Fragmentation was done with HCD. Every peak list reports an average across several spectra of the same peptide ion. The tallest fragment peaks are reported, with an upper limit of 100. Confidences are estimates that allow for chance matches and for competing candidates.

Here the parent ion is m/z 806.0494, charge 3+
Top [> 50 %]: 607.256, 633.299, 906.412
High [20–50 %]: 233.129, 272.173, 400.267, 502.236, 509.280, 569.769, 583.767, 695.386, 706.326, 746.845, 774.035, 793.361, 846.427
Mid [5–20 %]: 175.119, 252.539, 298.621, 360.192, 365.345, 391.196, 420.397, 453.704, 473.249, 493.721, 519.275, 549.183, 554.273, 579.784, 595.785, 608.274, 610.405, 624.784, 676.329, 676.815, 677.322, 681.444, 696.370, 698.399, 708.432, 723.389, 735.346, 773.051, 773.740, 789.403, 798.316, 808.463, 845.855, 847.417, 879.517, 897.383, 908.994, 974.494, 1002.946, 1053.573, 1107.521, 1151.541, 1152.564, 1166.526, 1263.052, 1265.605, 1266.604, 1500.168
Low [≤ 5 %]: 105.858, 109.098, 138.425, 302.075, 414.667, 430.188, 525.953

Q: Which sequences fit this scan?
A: [iTRAQ4plex]-TC[Carbamidomethyl]LSEGNPYVSSALSVPAS[Phospho]PR (very strong, 99%)

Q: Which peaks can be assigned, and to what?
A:
ion	m/z
y1 +R	175.119
y2 +P	272.173
y5 +PAS[Phospho]	607.256
y6 +V	706.326
y7 +S	793.361
y11	1151.541
y18 3+	633.299
b3 +[iTRAQ4plex]-TC[Carbamidomethyl]L	519.275
b5 +SE	735.346
b7 +GN	906.412
b9 +PY	1166.526
b10 +V	1265.605
y5-H3PO4	509.280
y7-H3PO4	695.386
y8-H3PO4	808.463
y9-H3PO4	879.517
y11-H3PO4	1053.573
int(PYV)	360.192
b10 isotope	1266.604